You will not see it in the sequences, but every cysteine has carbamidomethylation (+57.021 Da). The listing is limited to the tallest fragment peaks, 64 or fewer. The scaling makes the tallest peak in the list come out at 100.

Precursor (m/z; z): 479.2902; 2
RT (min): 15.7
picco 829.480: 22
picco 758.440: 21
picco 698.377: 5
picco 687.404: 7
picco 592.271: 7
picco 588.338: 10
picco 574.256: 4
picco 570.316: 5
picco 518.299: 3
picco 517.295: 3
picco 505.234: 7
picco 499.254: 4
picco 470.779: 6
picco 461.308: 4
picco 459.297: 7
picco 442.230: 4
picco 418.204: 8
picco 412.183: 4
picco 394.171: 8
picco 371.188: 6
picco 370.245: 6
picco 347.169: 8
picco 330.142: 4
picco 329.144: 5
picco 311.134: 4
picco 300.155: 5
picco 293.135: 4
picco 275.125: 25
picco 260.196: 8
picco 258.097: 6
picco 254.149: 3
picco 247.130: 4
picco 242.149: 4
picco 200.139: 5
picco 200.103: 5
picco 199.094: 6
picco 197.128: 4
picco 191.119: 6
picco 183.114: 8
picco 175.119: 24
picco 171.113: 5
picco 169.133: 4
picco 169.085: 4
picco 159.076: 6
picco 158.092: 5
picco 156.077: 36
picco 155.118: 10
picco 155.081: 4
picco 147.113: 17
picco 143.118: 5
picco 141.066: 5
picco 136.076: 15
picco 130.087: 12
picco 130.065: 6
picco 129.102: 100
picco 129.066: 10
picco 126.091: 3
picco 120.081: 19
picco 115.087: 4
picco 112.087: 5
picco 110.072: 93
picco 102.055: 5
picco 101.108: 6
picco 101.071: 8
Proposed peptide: KAAVEAQLK
Conf.: confident
Modified residues: none
Calculated mass: 956.5655 Da
Matched intensity: 42%
Observed mass: 956.566 Da
Stretches of unproven order: none
Fragment annotation: 129.10 [y1-H2O] | 829.48 [y8] | 758.44 [y7] | 147.11 [y1] | 130.09 [y1-NH3] | 588.34 [y5] | 183.11 [b2-NH3] | 101.07 [immonium Q] | 260.20 [y2] | 687.40 [y6] | 459.30 [y4] | 370.25 [b4] | 470.78 [precursor-NH3^2] | 101.11 [a1] | 102.06 [immonium E] | 200.14 [b2] | 570.32 [b6] | 698.38 [b7] | 300.16 [internal AVE] | 329.14 [internal EAQ] | 242.15 [internal AAV] | 442.23 [internal EAQL] | 311.13 [internal EAQ-H2O] | 254.15 [b3-NH3]

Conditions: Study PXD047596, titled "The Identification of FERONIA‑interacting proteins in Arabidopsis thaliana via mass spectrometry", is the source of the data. Sample source (organism): Arabidopsis thaliana. Enzyme: trypsin. Recorded with HCD fragmentation (instrument: Q Exactive HF-X).